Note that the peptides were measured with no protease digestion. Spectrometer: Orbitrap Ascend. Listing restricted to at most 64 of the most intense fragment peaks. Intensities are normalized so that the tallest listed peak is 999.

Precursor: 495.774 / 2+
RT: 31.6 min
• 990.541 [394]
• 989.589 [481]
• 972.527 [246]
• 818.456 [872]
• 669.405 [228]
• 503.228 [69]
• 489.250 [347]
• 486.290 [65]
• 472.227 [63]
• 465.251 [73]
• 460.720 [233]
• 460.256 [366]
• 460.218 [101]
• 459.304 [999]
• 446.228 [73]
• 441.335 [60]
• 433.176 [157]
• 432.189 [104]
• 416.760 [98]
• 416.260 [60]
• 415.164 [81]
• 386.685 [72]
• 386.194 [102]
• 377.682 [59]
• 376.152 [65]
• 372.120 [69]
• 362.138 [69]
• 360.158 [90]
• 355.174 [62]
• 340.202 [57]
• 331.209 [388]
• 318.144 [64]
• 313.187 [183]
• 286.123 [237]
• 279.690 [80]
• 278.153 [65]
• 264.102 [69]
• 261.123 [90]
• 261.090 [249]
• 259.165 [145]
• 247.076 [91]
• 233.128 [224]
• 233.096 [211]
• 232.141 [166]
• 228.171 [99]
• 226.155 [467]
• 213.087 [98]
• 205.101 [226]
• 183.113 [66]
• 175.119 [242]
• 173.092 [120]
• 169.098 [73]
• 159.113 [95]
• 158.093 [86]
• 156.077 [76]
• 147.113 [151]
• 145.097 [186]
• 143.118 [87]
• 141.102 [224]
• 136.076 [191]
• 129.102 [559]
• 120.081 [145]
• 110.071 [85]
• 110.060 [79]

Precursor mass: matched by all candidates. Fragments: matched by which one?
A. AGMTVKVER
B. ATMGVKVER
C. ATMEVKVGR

C: ATMEVKVGR. b and y ions matched in the spectrum: 3 for A, 5 for B and 9 for C.

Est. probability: 99%
Assignments: a2 145.097; y1-17 158.093; b2 173.092; y1 175.119; y2 232.141; y5^2+ 279.690; b3-18 286.123; y3 331.209; int. MEV 360.158; int. TME 362.138; b4-18 415.164; b4 433.176; y4 459.304; y8^2+ 460.256; y6-18 669.405; y7 818.456; parent 990.541